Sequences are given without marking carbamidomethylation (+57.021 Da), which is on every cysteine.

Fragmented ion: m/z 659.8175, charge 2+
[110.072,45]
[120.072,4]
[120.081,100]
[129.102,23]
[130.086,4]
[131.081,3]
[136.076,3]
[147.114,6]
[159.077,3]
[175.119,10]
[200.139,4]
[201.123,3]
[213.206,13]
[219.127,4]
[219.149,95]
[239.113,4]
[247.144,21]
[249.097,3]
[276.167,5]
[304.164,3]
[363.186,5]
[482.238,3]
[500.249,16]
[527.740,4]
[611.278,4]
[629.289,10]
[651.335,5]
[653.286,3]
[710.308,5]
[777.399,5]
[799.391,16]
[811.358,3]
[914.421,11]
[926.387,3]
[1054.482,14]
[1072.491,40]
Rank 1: FVGTDGIEHTDK
Confidence: 99%
Molecular formula: C57H87N15O21; Monoisotopic mass: 1317.6201 Da; Share of listed intensity explained: 86%; Bond coverage: 8 of 11; Neutral mass: 1317.620 Da; Order not shown by the fragments: F1-V2, G6-I7, T10-D11
Labelled peaks: 147.114 y_1, 363.186 y_3, 500.249 y_4, 629.289 y_5, 799.391 y_7, 914.421 y_8, 1072.491 y_10, 247.144 b_2, 304.164 b_3, 129.102 y_1-H2O, 130.086 y_1-NH3, 482.238 y_4-H2O, 611.278 y_5-H2O, 1054.482 y_10-H2O, 527.740 y_10-H2O++, 219.149 a_2, 276.167 a_3, 131.081 int GT-CO, 159.077 int GT, 239.113 int HT, 110.072 imm H, 120.081 imm F

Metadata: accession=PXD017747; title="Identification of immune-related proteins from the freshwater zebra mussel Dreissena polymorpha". Source organism: Dreissena polymorpha. The proteins had been digested by trypsin. Run on Q Exactive HF.